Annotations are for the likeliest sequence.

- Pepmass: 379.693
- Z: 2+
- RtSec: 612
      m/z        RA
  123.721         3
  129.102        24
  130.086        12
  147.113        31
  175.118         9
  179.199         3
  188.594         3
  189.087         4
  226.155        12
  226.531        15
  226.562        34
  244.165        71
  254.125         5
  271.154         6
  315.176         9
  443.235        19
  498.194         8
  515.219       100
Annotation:
147.113,y1
244.165,y2
515.219,b6
129.102,y1-H2O
130.086,y1-NH3
226.155,y2-H2O
498.194,b6-NH3
Top candidate: ATNGGNPK, medium, 75%
Observed mass: 757.371 Da

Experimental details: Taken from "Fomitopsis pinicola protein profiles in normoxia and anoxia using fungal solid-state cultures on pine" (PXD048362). The biological source of the sample is Fomitopsis pinicola. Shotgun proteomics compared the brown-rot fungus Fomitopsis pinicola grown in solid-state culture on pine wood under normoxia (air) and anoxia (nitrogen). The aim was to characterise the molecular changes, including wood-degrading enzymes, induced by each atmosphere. Proteins were proteolysed with trypsin. Mass spectrometer: Orbitrap Exploris 480.